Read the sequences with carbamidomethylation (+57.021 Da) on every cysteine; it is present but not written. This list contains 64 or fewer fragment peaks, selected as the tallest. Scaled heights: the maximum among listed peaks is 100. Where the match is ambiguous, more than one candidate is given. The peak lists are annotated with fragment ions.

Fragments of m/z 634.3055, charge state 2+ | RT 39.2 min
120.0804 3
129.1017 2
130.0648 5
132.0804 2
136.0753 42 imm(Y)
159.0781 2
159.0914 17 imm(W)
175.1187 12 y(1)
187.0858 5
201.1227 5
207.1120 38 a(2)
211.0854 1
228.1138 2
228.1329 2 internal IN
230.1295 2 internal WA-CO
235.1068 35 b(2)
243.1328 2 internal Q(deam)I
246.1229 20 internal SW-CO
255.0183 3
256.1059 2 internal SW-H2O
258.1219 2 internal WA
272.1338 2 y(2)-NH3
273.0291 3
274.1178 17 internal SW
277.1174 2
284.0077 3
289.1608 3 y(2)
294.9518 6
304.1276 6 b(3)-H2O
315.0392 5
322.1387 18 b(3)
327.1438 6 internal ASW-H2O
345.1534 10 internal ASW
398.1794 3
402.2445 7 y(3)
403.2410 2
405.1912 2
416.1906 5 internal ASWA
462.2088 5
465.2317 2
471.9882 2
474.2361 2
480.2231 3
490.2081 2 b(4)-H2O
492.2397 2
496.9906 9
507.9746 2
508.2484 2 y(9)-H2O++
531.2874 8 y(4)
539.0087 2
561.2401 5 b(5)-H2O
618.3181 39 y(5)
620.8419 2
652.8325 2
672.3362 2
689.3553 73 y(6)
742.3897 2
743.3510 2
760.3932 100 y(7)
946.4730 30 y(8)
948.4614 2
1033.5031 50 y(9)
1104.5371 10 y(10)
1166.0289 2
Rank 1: YASWAASQ(deam)INR
Confidence in the match: 0.99
PTMs: deamidation on Q8
Chemical formula: C56H82N16O18
Intensity explained: 86%
Protein's organism: Homo sapiens
Precursor neutral mass: 1266.596 Da
Stretches of unproven order: none

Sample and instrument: The sample was obtained from Homo sapiens. Cleavage enzyme: trypsin. Method used for fragmentation: HCD.